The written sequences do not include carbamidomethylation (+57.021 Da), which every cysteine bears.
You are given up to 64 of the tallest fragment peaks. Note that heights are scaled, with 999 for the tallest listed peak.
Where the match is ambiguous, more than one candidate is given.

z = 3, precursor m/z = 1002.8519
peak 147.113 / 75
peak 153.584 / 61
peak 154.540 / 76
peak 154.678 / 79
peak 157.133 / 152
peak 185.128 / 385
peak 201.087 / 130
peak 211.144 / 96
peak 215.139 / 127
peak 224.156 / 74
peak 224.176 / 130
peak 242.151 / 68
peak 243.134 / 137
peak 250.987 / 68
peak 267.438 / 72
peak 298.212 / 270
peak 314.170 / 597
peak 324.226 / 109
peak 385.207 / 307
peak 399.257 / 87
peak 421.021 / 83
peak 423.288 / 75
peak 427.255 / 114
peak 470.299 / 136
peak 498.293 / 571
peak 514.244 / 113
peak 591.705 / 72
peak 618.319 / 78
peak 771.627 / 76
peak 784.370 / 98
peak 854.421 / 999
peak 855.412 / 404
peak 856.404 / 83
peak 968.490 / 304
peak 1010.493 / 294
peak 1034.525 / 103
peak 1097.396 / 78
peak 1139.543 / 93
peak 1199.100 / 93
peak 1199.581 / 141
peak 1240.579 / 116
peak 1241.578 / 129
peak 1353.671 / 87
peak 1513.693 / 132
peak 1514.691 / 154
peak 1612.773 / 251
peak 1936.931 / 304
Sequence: AIIEAIEAEMPLIVCITEGVPQHDMVK
ID confidence: 99%
Mods: only the fixed ones; Elemental formula: C132H220N32O41S3; Monoisotopic mass: 3005.5276 Da; Intensity explained: 69%; Source protein: Reverse transcriptase domain-containing protein (ANN_20108, A0ABQ8SCC9); Taxon: Periplaneta americana; Precursor neutral mass: 3005.534 Da; Residues the ladder does not order: A1-I2, I6-M10, P11-I13, G19-V20, P21-V26
Ion assignments:
854.421,y7
314.170,internal-IEA
498.293,b5
185.128,b2
385.207,internal-AIEA
968.490,y17++
1010.493,y9
298.212,b3
1612.773,y14
1514.691,y13 isotope
157.133,a2
243.134,internal-IE
1513.693,y13
201.087,internal-EA
1241.578,y11 isotope
215.139,internal-IT
1240.579,y11
427.255,b4
324.226,internal-PLI
211.144,internal-PL
1139.543,y10
1353.671,y12
399.257,a4
147.113,y1

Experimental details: The sample was taken from Periplaneta americana. Brain lysate in urea/thiourea buffer, TCEP/DTT reduction, trypsin digestion, desalting; EASY-nLC 1200 with PepMap C18 50 cm column, 60 min gradient; Q Exactive Plus Orbitrap, m/z 350-2000. Recorded for this sample: material: brain tissue; treatment: commercial pesticide (Laxman Rekha). Enzyme used for proteolysis: trypsin. Fragmentation method: HCD.